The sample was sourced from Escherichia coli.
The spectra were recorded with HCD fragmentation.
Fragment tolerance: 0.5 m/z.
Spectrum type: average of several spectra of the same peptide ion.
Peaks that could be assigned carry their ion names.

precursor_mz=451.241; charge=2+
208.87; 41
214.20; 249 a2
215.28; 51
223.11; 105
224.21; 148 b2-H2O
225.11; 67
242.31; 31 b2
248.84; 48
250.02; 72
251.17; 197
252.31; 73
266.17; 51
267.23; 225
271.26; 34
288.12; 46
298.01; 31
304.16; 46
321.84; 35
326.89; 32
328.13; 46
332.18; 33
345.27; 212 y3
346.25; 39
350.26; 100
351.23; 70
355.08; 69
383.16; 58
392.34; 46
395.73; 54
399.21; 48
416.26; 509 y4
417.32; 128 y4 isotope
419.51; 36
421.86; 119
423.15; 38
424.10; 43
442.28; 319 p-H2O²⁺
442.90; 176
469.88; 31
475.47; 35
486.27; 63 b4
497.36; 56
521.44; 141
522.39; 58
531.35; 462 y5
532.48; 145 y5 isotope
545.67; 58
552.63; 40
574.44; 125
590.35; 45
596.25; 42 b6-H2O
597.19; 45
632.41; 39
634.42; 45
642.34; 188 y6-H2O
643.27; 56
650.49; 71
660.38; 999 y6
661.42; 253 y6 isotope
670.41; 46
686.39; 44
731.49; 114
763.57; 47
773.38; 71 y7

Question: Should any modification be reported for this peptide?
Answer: No modification to report.

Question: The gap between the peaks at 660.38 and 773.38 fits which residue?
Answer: The gap equals 113.00 and corresponds to leucine or isoleucine (L/I), which has a residue mass of 113.08.

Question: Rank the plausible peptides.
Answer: QIEDAGLR
Confidence: very high, 99%
Competing matches: n/a

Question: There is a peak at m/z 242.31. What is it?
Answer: Identity of m/z 242.31: b2 - the first 2 residues (QI), charge 1+.

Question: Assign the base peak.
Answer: The peak at m/z 660.38 comes from y6, that is, the last 6 residues (EDAGLR), charge 1+.

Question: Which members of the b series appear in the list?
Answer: b2 and b4.